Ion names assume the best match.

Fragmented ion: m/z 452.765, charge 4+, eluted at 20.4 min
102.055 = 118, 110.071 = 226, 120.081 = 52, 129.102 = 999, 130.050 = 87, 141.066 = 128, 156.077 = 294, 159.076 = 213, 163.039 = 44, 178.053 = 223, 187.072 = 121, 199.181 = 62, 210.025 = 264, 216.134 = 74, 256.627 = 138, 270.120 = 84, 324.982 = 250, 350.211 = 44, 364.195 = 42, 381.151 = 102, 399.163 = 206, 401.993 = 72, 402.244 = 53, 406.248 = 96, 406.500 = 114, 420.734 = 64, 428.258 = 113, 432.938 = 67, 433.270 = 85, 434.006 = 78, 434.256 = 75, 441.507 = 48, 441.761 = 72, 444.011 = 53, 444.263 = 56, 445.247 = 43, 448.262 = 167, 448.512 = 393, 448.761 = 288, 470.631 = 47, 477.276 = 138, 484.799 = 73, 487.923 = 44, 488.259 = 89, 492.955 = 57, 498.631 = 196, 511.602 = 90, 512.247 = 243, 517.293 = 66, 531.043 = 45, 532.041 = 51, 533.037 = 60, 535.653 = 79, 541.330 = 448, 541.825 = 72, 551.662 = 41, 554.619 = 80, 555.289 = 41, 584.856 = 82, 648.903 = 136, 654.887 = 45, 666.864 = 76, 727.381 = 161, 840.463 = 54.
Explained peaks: 156.077 y1 +H; 270.120 y2 +N; 399.163 y3 +E; 512.247 y4 +I; 256.627 y4²⁺; 727.381 y6 +SK; 364.195 y6²⁺; 840.463 y7 +I; 420.734 y7²⁺; 477.276 y8²⁺ +I; 654.887 y11²⁺ +NIK; 498.631 y13³⁺ +GK; 406.248 y14⁴⁺ +K; 187.072 b2 +GE; 428.258 b8²⁺; 484.799 b9²⁺ +I; 584.856 b11²⁺ +IS; 648.903 b12²⁺ +K; 432.938 b12³⁺; 470.631 b13³⁺ +I; 551.662 b15³⁺ +EN; 381.151 y3-H2O; 159.076 a2; 448.262 parent-H2O⁴⁺; 448.512 parent-NH3⁴⁺; 216.134 int. SK; 102.055 imm E; 110.071 imm H; 406.500 y14⁴⁺ isotope; 433.270 b12³⁺ isotope; 448.761 parent-NH3⁴⁺ isotope
Possible peptides:
  GEKGKNIKIISKIENH (secure, 99%)
Elemental formula: C79H138N24O24
Theoretical neutral mass: 1807.0316 Da
Matched intensity: 51%
From protein: Pyruvate kinase PKM (PKM, P14618)
Residues: 259-274
Species: Homo sapiens
Precursor neutral mass: 1807.031 Da

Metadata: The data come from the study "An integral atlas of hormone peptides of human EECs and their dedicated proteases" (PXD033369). Material from Homo sapiens was analysed. Sample details: genotype: CPE knockout. The analysis was done without digesting the sample with a protease. Which instrument? Orbitrap Exploris 480.